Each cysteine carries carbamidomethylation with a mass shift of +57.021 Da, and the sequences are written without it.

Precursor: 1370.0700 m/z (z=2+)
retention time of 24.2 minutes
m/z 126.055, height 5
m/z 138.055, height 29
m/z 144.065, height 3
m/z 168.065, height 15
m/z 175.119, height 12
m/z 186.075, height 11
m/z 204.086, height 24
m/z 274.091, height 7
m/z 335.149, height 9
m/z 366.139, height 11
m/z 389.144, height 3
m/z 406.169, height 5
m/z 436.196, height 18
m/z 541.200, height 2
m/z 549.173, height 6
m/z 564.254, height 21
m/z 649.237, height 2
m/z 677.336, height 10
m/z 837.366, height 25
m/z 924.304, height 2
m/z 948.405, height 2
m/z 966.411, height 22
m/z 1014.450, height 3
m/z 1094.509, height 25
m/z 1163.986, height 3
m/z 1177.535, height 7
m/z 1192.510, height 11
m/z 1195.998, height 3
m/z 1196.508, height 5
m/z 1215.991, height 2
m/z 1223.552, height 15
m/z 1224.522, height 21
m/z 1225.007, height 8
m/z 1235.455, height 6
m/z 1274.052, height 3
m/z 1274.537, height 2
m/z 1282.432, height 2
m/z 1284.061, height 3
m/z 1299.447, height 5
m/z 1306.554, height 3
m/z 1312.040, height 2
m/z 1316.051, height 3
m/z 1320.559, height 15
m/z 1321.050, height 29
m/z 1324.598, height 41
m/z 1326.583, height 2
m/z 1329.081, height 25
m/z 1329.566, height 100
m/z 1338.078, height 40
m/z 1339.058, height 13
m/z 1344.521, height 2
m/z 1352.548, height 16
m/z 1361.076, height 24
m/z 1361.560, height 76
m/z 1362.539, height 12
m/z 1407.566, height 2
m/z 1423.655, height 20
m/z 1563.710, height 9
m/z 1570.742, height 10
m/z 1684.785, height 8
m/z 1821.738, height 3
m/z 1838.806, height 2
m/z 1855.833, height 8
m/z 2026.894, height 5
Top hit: QYGGCM(ox)GNGNNFVTEKECLQTCR, almost certain
Molecular formula: C109H171N35O40S4
Precursor error: -1.9 ppm
Backbone bonds with an ion: 18 of 22
Taxon: Homo sapiens
Observed mass: 2738.125 Da
Stretches of unproven order: Q1-Y2, C5-M6, G7-N8, G9-N10
Assignments: {"y1": 175.119, "y2": 335.149, "b4-NH3": 389.144, "b4": 406.169, "y3": 436.196, "b5-NH3": 549.173, "y4": 564.254, "b6-CH4SO": 649.237, "y5": 677.336, "y6": 837.366, "b9-NH3": 924.304, "y7-H2O": 948.405, "y7": 966.411, "y8": 1094.509, "y21-CH4SO^2": 1192.510, "y20^2": 1195.998, "y20^2 M+1": 1196.508, "y21-NH3^2": 1215.991, "y9": 1223.552, "y21^2": 1224.522, "b12-NH3": 1299.447, "y10": 1324.598, "precursor-CH4SO^2": 1338.078, "precursor-H2O^2": 1361.076, "precursor-NH3^2": 1361.560, "y11": 1423.655, "y12": 1570.742, "y13": 1684.785, "y15-NH3": 1838.806, "y15": 1855.833, "y17": 2026.894}

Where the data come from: The origin of the sample is Homo sapiens. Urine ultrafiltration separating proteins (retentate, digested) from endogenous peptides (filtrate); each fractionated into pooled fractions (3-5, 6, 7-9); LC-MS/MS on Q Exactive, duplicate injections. Sample details: material: urine; clinical group: healthy; extract: protein fraction (ultrafiltration retentate, digested); fraction: fraction 6; method: LC-MS/MS, Q Exactive. Precursor fragmentation: HCD.